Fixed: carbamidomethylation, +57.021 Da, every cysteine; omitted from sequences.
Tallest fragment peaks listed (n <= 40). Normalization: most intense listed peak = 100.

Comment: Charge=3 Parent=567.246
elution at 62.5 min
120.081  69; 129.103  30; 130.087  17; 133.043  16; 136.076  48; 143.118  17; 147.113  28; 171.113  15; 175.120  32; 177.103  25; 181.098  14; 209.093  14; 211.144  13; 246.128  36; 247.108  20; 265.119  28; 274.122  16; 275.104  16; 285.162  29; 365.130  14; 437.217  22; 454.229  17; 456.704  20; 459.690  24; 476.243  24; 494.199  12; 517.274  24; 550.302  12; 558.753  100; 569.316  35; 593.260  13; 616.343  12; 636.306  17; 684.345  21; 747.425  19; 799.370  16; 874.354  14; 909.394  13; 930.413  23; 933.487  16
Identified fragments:
120.081	imm. F
136.076	imm. Y
569.316	y4
175.120	y1
285.162	y4^2+
265.119	a2
930.413	y7
684.345	y5
456.704	y7-H2O^2+
799.370	y6
275.104	b2-H2O
133.043	imm. C(cam)
365.130	int(GFC)
593.260	y9-H2O^2+
Assignment: EYGFCIMDN[+0.9840]HKER 0.85; alternatively anything else 0.15
Modifications: deamidation on N9
Share of listed intensity explained: 40%
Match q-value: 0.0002
Protein match: DNA topoisomerase 1 (TOP1, P11387)
Stretches of unproven order: E1-I6, H10-E12

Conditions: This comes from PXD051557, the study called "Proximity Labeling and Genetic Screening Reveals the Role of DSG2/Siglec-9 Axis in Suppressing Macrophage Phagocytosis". Sample source (organism): Homo sapiens. Recorded for this sample: strain: A375 melanoma cell line; material: cells; extract: streptavidin enrichment of biotinylated proteins. Protein cleavage by trypsin. Fragmentation was carried out by HCD, with Q Exactive as the instrument.